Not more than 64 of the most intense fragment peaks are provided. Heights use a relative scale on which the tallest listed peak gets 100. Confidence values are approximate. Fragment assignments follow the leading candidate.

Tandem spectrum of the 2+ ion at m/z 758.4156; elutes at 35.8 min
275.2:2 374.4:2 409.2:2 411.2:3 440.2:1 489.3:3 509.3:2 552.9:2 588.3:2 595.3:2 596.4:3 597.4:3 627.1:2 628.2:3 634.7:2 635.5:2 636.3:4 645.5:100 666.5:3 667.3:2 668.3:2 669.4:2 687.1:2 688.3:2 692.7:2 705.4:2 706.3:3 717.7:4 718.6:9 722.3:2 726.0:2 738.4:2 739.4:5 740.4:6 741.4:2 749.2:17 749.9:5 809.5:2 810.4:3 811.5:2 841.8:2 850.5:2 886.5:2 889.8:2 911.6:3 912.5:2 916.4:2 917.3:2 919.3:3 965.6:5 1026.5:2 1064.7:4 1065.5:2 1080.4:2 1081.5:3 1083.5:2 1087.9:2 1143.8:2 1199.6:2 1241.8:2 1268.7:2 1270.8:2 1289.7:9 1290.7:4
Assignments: y3 374.4 | y4 489.3 | y7 850.5 | y8 965.6 | y9 1064.7 | y11 1289.7 | y11 2+ 645.5 | b6 666.5 | a7 739.4 | y11 isotope 1290.7
Call: LIPQVDTEMDVKK (probable, 90%)
Mods: none | Molecular formula: C66H114N16O22S | Explained intensity: 48% | Neutral mass: 1514.817 Da

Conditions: This sample is of Cutibacterium granulosum DSM 20700 origin. Proteins were proteolysed with trypsin. Precursors were fragmented using CID; instrument: Orbitrap Fusion Lumos. Fragment tolerance: 0.5 m/z.